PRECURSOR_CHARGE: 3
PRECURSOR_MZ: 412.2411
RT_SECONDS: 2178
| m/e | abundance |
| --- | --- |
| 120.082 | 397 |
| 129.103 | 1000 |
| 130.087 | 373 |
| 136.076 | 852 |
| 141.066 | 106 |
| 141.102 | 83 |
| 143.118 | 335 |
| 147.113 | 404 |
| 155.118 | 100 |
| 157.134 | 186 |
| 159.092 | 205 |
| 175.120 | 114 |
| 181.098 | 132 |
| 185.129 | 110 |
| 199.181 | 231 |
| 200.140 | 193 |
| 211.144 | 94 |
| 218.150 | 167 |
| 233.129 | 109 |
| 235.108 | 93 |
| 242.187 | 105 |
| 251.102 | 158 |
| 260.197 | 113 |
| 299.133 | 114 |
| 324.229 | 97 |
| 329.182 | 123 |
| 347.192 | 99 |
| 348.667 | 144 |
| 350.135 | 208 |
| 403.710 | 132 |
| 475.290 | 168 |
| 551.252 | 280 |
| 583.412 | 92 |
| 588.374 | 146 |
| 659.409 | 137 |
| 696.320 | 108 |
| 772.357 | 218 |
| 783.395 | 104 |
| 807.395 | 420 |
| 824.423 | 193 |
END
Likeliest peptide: ILADYAIKEAK 99%
Formula: C57H95N13O17
Theoretical neutral mass: 1233.6969 Da
Error: +3.7 ppm
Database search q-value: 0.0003
Source protein: DUF1700 domain-containing protein (FUT82_05000, A0A0B7GS69)
Location: 58-68
Observed mass: 1233.701 Da
Ion assignments:
129.103,y1-H2O
130.087,y1-NH3
136.076,immonium Y
147.113,y1
199.181,a2
200.140,y2-H2O
218.150,y2
329.182,y3-H2O
347.192,y3
350.135,internal ADY
475.290,y4
588.374,y5
659.409,y6

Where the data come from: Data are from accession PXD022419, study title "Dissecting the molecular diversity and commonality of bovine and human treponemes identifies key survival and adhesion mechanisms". The sample: material: cell pellet. The protease here was trypsin. Instrument of acquisition: Q Exactive.